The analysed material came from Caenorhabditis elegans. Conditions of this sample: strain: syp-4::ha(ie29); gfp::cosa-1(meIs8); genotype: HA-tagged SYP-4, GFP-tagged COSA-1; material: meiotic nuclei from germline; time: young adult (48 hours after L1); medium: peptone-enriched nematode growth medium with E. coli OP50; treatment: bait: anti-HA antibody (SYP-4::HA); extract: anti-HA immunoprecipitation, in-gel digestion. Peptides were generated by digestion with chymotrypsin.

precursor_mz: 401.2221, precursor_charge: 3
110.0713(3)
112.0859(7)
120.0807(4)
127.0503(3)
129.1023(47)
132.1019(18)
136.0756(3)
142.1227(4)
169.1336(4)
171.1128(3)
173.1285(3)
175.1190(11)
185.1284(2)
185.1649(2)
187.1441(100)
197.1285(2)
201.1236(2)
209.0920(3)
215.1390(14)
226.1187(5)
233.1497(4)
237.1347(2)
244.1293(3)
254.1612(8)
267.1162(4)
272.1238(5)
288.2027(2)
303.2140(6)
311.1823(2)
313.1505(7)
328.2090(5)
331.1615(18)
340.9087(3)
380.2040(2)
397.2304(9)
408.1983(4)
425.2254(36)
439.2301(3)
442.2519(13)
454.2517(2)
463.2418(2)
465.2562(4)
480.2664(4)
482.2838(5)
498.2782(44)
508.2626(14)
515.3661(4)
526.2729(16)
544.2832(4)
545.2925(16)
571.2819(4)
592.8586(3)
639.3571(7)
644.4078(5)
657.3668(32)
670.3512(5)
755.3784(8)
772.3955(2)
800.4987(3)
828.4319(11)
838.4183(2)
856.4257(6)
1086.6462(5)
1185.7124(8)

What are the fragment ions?
132.1019: y(1), 233.1497: y(2), 657.3668: y(6), 772.3955: y(7), 215.1390: b(2), 545.2925: b(5), 639.3571: y(6)-H2O, 197.1285: b(2)-H2O, 187.1441: a(2), 311.1823: int PRG, 313.1505: int SKD-H2O, 331.1615: int SKD, 425.2254: int PRGN, 526.2729: int PRGNT, 112.0859: imm. R-NH3

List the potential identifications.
{"TISKDPRGNTL": "almost certain"}

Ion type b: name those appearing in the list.
b2 and b5.

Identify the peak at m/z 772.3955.
The ion y(7) gives the peak at m/z 772.3955; it corresponds to the last 7 residues (DPRGNTL), charge 1+.

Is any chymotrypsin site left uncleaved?
Missed cleavages: none.